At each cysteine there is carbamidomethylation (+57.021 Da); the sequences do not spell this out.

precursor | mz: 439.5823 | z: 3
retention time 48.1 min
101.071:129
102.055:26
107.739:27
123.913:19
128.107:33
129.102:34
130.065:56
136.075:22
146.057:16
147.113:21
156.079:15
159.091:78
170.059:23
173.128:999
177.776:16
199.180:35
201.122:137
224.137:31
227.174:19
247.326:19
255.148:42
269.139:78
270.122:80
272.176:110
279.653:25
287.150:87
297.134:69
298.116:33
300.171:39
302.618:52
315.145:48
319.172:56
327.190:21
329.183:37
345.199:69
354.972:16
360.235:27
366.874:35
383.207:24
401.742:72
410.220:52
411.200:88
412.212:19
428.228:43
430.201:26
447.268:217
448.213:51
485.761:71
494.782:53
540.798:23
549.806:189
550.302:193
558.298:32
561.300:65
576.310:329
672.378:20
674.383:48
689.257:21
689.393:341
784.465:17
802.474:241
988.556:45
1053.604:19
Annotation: {"147.113": "y1 +K", "360.235": "y3 +GR", "447.268": "y4 +S", "224.137": "y4^2", "576.310": "y5 +E", "689.393": "y6 +L", "345.199": "y6^2", "802.474": "y7 +L", "401.742": "y7^2", "988.556": "y8 +W", "494.782": "y8^2", "201.122": "b2 +SL", "329.183": "b3 +Q", "129.102": "y1-H2O", "558.298": "y5-H2O", "279.653": "y5-H2O^2", "784.465": "y7-H2O", "549.806": "y9-H2O^2", "550.302": "y9-NH3^2", "173.128": "a2", "199.180": "LL-CO internal", "227.174": "LL internal", "272.176": "WL-CO internal", "287.150": "QW-CO internal", "300.171": "WL internal", "315.145": "QW internal", "428.228": "LQW internal", "430.201": "ESGR internal", "101.071": "imm. Q", "102.055": "imm. E", "159.091": "imm. W"}
Top hit: SLQWLLESGRK
Match confidence: high
Alternatives: none
Calculated monoisotopic mass: 1315.7248 Da
Error: +0.2 ppm
Share of listed intensity explained: 75%
Source protein: Cholesterol oxidase (ASPBRDRAFT_204420, A0A1L9URA2)
Protein positions: 1185-1195
Observed mass: 1315.725 Da
Residues whose order the peaks leave open: S1-L2, G9-R10

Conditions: Species: Aspergillus brasiliensis CBS 101740. Recorded for this sample: strain: CBS 101740; material: conidia; treatment: untreated control; dose: 0 J/cm2. The protein sample was treated with trypsin for digestion. Acquisition was done on Q Exactive HF.